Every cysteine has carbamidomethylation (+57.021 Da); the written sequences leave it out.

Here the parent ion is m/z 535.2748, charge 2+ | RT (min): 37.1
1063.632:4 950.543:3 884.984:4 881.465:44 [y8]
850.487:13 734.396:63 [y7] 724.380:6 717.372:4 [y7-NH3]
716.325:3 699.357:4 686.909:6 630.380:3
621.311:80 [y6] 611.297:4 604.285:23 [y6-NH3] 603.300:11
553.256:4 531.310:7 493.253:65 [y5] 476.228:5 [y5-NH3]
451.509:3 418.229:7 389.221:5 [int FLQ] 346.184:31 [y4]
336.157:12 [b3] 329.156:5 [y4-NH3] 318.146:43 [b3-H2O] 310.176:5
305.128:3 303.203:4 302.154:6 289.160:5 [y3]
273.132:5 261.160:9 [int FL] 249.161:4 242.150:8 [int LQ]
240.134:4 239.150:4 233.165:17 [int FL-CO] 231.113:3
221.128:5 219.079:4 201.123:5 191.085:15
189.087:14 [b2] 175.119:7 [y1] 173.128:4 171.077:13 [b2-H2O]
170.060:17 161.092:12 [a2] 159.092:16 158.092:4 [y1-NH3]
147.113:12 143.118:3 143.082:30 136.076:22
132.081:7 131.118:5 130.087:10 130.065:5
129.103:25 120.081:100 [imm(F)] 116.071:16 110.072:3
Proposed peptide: STFLQFGGGR (prob. 0.99)
Calculated monoisotopic mass: 1068.5352 Da; Precursor neutral mass: 1068.535 Da; Cleavage: one end was not made by the enzyme

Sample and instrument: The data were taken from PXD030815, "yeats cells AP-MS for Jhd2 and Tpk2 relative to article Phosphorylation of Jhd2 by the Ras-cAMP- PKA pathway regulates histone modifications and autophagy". Sample origin: Saccharomyces cerevisiae. Recorded for this sample: material: affinity-purified protein complexes from cell lysate; medium: YPD rich medium; time: grown to OD600 1.0; extract: anti-FLAG or IgG bead affinity purification, on-bead trypsin digest. The digesting enzyme was trypsin. The fragmentation method was HCD, and the measurements were made on Q Exactive HF.